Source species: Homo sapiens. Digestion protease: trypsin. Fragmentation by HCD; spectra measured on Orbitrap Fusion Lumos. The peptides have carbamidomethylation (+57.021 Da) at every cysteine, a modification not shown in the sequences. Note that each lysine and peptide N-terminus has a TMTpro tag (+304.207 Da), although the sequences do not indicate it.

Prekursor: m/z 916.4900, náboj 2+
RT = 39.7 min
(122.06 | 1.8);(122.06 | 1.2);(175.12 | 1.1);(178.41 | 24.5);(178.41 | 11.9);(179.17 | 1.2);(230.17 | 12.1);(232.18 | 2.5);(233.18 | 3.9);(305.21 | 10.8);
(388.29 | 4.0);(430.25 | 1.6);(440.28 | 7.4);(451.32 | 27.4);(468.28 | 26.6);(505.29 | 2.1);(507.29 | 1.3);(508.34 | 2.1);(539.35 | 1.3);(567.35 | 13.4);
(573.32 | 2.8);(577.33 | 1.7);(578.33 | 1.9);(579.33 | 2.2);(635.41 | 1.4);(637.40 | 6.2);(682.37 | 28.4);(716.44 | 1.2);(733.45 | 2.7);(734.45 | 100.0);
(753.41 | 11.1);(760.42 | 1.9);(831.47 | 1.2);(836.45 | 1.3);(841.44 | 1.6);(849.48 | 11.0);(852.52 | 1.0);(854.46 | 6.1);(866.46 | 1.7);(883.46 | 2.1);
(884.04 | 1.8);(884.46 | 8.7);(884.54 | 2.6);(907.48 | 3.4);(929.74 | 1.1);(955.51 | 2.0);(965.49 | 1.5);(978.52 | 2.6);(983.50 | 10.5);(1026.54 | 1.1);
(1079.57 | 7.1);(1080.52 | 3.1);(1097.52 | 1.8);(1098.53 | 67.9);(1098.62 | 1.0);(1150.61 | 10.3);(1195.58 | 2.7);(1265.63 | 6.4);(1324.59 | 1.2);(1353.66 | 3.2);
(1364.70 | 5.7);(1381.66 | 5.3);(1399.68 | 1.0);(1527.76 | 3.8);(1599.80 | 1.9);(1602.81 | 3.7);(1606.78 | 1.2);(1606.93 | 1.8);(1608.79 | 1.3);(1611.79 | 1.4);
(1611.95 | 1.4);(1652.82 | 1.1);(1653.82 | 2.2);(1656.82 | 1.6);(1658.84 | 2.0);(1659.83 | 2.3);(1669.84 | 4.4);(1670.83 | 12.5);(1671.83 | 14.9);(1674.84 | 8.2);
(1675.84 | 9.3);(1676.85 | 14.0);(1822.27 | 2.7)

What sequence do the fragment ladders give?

The precursor sits at m/z 916.4900 with charge 2+, so the neutral mass is 1830.965 Da.

Here is the y series, read from the C-terminus and starting from water plus a proton (19.018):
y1 451.32: +432.30 = K(+304.21)
y2 637.40: +186.08 = W
y3 734.45: +97.05 = P
y4 849.48: +115.03 = D
y5 978.52: +129.04 = E
y6 1079.57: +101.05 = T
y7 1150.61: +71.04 = A
y8 1265.63: +115.02 = D
y9 1364.70: +99.07 = V
From the last y ion up to MH+: 467.27 = Y with the terminal +304.21

b ions, from the N-terminus, starting at a proton (1.007):
b1 468.28: +467.27 = Y with the terminal +304.21
b2 567.35: +99.07 = V
b3 682.37: +115.02 = D
b4 753.41: +71.04 = A
b5 854.46: +101.05 = T
b6 983.50: +129.04 = E
b7 1098.53: +115.03 = D
b8 1195.58: +97.05 = P
b9 1381.66: +186.08 = W
How far from the last b ion to MH+ minus water? 432.30 = K(+304.21)

matched_peptide = YVDATEDPWK; calculated_mass = 1830.965 Da.

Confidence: high, 99%
Peak identities:
y1	451.32
y2	637.40
y3	734.45
y4	849.48
y5	978.52
y6	1079.57
y7	1150.61
y8	1265.63
y9	1364.70
b1	468.28
b2	567.35
b3	682.37
b4	753.41
b5	854.46
b6	983.50
b7	1098.53
b8	1195.58
b9	1381.66
y3-H2O	716.44
y4-H2O	831.47
b5-H2O	836.45
b6-H2O	965.49
b7-H2O	1080.52
a1	440.28
a2	539.35
a6	955.51
a9	1353.66
precursor-H2O^2+	907.48
intact tag	305.21